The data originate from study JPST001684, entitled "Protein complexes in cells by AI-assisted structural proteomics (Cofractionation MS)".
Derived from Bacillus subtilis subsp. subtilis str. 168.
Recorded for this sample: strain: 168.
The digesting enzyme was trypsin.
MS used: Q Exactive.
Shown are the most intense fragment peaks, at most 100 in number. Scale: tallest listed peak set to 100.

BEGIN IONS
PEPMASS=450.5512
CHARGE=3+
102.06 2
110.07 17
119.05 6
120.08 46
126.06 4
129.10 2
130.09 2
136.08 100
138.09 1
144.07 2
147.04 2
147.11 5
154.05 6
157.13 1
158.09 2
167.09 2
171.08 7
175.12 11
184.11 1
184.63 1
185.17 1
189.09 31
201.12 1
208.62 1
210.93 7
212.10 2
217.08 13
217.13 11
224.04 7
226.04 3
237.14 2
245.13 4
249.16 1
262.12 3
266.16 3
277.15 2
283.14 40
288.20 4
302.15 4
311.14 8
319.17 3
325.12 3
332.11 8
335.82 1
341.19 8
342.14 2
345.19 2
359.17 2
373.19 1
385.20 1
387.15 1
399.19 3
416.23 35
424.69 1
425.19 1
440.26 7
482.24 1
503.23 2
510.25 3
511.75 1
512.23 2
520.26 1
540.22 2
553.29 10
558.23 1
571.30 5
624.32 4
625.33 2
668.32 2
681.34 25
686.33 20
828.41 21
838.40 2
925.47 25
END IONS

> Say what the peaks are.
175.12: y1 | 319.17: y3 | 416.23: y4 | 208.62: y4²⁺ | 553.29: y5 | 277.15: y5²⁺ | 624.32: y6 | 681.34: y7 | 828.41: y8 | 925.47: y9 | 520.26: y10²⁺ | 311.14: b2 | 425.19: b3 | 158.09: y1-NH3 | 302.15: y3-NH3 | 399.19: y4-NH3 | 511.75: y10-NH3²⁺ | 283.14: a2 | 184.11: int(NP-CO) | 212.10: int(NP) | 217.13: int(PF-CO) | 245.13: int(PF) | 262.12: int(FN) | 373.19: int(PFGA) | 510.25: int(PFGAH) | 110.07: immonium H | 120.08: immonium F | 136.08: immonium Y

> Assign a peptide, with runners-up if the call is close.
YFNPFGAHPSGR - very strong

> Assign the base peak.
m/z 136.08 corresponds to immonium Y, i.e. the immonium ion of tyrosine.

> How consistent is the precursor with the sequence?
m/z (calc) = 450.5510; error = +0.4 ppm.

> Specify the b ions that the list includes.
b2 and b3.